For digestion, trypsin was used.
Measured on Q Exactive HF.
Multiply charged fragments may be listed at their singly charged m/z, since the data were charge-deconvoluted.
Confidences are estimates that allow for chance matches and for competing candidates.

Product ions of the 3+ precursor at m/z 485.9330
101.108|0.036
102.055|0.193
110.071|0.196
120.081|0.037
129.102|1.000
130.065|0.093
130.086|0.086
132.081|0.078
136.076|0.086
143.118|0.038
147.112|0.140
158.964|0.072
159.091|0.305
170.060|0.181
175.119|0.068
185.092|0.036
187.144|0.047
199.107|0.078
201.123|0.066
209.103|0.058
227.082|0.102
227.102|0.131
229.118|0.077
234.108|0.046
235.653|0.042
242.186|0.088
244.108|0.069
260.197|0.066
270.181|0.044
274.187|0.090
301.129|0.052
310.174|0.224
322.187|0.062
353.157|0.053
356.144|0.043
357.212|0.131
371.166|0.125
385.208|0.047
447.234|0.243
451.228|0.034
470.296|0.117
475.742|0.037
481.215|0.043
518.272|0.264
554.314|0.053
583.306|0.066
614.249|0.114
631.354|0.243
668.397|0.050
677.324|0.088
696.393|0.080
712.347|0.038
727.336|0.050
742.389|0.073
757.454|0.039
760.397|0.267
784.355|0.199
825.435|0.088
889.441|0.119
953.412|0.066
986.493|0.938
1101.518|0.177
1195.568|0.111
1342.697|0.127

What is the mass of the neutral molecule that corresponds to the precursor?
The value is 1454.777 Da, the product of (m/z − 1.00728) and 3.

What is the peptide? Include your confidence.
IKLDPEELAHYK
How sure: 99%
Other contenders: none close

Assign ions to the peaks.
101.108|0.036 [immonium K]
102.055|0.193 [immonium E]
110.071|0.196 [immonium H]
120.081|0.037 [?]
129.102|1.000 [y1-H2O+]
130.065|0.093 [?]
130.086|0.086 [y1-NH3+]
132.081|0.078 [?]
136.076|0.086 [immonium Y]
143.118|0.038 [?]
147.112|0.140 [y1+]
158.964|0.072 [?]
159.091|0.305 [?]
170.060|0.181 [?]
175.119|0.068 [?]
185.092|0.036 [?]
187.144|0.047 [?]
199.107|0.078 [int PE-CO]
201.123|0.066 [int LD-CO]
209.103|0.058 [int AH]
227.082|0.102 [?]
227.102|0.131 [int PE]
229.118|0.077 [int LD]
234.108|0.046 [?]
235.653|0.042 [b4++]
242.186|0.088 [b2+]
244.108|0.069 [?]
260.197|0.066 [?]
270.181|0.044 [?]
274.187|0.090 [?]
301.129|0.052 [int HY]
310.174|0.224 [y2+]
322.187|0.062 [int LAH]
353.157|0.053 [?]
356.144|0.043 [int PEE]
357.212|0.131 [int KLD]
371.166|0.125 [?]
385.208|0.047 [?]
447.234|0.243 [y3+]
451.228|0.034 [int ELAH]
470.296|0.117 [b4+]
475.742|0.037 [?]
481.215|0.043 [?]
518.272|0.264 [y4+]
554.314|0.053 [?]
583.306|0.066 [?]
614.249|0.114 [?]
631.354|0.243 [y5+]
668.397|0.050 [a6+]
677.324|0.088 [int PEELAH]
696.393|0.080 [b6+]
712.347|0.038 [?]
727.336|0.050 [?]
742.389|0.073 [y6-H2O+]
757.454|0.039 [?]
760.397|0.267 [y6+]
784.355|0.199 [?]
825.435|0.088 [b7+]
889.441|0.119 [y7+]
953.412|0.066 [?]
986.493|0.938 [y8+]
1101.518|0.177 [y9+]
1195.568|0.111 [?]
1342.697|0.127 [y11+]